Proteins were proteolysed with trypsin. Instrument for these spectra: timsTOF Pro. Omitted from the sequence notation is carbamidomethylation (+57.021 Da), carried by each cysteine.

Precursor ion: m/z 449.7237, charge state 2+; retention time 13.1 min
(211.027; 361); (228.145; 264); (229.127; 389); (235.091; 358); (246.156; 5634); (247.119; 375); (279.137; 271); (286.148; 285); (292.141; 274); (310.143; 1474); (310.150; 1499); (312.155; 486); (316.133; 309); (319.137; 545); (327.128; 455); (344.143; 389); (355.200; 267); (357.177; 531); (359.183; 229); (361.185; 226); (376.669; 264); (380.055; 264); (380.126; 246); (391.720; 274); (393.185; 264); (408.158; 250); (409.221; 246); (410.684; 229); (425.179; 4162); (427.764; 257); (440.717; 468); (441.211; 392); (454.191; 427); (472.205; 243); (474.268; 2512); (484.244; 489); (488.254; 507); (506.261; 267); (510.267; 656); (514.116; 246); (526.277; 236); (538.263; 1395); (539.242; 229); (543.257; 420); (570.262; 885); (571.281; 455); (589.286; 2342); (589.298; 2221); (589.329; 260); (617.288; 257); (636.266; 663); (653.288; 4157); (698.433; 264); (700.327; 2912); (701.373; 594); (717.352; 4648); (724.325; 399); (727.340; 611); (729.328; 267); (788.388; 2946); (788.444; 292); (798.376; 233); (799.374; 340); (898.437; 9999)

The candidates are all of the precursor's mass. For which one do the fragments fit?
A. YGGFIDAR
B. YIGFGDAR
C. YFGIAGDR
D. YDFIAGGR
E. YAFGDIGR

A (YGGFIDAR). Matched fragment ions of the b and y series: 7 for A, 5 for B, 1 for C, 2 for D and 1 for E.

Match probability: 85%
Peak assignments:
y2-H2O: 228.15
y2-NH3: 229.13
y2: 246.16
y7-H2O++: 359.18
y3: 361.19
b4: 425.18
prec-H2O++: 440.72
prec-NH3++: 441.21
y4: 474.27
a5: 510.27
b5: 538.26
b6: 653.29
y7-H2O: 717.35
b7: 724.33
prec: 898.44